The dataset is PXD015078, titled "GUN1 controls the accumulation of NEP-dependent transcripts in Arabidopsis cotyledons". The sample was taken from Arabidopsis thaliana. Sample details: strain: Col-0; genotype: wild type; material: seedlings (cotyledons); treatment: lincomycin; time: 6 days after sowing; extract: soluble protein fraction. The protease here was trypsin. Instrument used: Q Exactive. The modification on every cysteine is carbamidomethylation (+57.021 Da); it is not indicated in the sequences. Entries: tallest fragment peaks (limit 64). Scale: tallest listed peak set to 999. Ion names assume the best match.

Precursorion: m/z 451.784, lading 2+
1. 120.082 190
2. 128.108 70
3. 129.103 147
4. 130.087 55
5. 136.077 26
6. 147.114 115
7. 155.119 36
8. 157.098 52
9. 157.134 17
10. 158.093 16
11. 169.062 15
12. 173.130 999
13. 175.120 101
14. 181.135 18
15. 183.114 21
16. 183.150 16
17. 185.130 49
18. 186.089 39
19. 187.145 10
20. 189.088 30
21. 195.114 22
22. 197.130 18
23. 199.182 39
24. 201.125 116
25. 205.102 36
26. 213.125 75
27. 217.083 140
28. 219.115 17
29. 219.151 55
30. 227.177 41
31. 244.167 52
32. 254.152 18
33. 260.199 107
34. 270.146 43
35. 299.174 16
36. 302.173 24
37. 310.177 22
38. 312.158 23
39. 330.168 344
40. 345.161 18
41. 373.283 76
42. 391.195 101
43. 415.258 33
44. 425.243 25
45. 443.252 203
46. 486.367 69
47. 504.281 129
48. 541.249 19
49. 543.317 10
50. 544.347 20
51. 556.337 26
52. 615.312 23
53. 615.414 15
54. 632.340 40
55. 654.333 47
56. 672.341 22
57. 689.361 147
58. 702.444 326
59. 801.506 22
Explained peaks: 129.10 = y1-H2O | 130.09 = y1-NH3 | 147.11 = y1 | 173.13 = a2 | 183.11 = b2-H2O | 189.09 = int. SE-CO | 199.18 = int. IL-CO | 201.13 = b2 | 217.08 = int. SE | 227.18 = int. IL | 260.20 = y2 | 270.15 = b3-H2O | 312.16 = int. SEI-H2O | 330.17 = int. SEI | 373.28 = y3 | 443.25 = int. SEIL | 486.37 = y4 | 615.41 = y5 | 702.44 = y6 | 801.51 = y7
Assignment: TVSEILIK [near certain]
PTMs: none | Elemental formula: C41H75N9O13 | Bonds covered: 7 of 7 | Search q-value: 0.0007 | Precursor neutral mass: 901.553 Da | Residues the ladder does not order: none